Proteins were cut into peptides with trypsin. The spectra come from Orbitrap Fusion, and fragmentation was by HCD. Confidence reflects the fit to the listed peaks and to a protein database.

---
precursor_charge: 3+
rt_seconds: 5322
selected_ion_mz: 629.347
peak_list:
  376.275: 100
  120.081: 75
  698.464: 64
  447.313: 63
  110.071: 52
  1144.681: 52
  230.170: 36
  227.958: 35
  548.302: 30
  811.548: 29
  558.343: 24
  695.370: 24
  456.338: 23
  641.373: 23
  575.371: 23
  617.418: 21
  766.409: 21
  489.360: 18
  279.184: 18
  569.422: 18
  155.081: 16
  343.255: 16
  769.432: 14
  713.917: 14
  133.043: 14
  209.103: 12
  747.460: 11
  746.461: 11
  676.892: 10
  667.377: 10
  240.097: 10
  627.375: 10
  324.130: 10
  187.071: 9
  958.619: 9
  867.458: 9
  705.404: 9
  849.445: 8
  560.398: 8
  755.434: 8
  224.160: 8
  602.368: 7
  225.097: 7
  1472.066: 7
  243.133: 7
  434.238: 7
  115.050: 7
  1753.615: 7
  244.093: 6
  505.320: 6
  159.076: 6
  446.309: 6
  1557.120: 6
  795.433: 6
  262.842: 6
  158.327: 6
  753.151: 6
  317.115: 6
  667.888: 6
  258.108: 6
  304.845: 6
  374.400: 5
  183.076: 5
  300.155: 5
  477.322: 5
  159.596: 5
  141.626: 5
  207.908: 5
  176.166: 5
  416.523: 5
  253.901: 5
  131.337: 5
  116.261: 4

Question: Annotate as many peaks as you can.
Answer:
m/z 376.275: y1
m/z 489.360: y2
m/z 560.398: y3
m/z 617.418: y4
m/z 746.461: y5
m/z 548.302: b3
m/z 695.370: b4
m/z 766.409: b5
m/z 867.458: b6
m/z 849.445: b6-18
m/z 667.377: a4
m/z 240.097: internal EGA-18
m/z 258.108: internal EGA
m/z 300.155: internal LEG
m/z 120.081: imm(F)
m/z 133.043: imm(C(cam))
m/z 230.170: whole tag

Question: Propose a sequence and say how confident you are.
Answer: [TMT6plex]-GFNFATC[Carbamidomethyl]LEGALK[TMT6plex], probability 99%

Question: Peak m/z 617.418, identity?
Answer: Ion: y4. m/z: 617.418. Corresponds to the last 4 residues (GALK), charge 1+.

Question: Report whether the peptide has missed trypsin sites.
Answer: Zero.

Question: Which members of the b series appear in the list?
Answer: b3, b4, b5 and b6.